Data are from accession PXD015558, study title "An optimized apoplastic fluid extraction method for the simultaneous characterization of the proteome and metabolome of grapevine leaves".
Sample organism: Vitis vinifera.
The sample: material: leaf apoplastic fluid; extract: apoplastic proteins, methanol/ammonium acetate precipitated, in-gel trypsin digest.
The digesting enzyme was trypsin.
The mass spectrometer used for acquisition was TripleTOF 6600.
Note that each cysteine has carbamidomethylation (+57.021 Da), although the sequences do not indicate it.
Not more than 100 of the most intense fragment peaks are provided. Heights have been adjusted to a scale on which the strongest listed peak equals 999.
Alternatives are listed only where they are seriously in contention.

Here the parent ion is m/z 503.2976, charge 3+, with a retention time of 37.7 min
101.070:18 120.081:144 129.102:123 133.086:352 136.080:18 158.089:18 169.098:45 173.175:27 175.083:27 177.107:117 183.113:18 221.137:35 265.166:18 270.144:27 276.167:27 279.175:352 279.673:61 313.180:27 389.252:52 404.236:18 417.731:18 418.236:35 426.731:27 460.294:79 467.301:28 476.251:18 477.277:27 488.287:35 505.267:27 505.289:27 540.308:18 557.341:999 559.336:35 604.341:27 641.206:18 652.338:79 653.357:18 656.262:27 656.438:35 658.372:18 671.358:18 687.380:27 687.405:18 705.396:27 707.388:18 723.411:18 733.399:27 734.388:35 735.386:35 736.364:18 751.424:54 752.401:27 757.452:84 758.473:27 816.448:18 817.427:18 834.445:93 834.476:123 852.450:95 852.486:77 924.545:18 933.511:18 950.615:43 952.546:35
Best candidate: FKQTFVTVPATLR [very likely]
Modified residues: none | Calculated monoisotopic mass: 1506.8558 Da | Precursor error: +10.0 ppm | Intensity explained: 62% | Cleavages seen: 9 of 12 | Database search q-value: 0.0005 | Residues the ladder does not order: F1-K2, T11-R13
Assigned peaks: 101.070 is Imm-Q | 120.081 is Imm-F | 158.089 is y1-NH3 | 169.098 is PA internal | 270.144 is PAT internal | 276.167 is b2 | 279.175 is y5++ | 279.673 is y5++ M+1 | 389.252 is y3 | 404.236 is b3 | 417.731 is b7-H2O++ | 418.236 is b7-NH3++ | 426.731 is b7++ | 460.294 is y4 | 476.251 is b8++ | 477.277 is a4 | 505.267 is b4 | 540.308 is y5-NH3 | 557.341 is y5 | 652.338 is b5 | 658.372 is b12-H2O++ | 723.411 is a6 | 733.399 is b6-H2O | 734.388 is b6-NH3 | 751.424 is b6 | 757.452 is y7 | 834.445 is b7-H2O | 852.450 is b7 | 933.511 is b8-H2O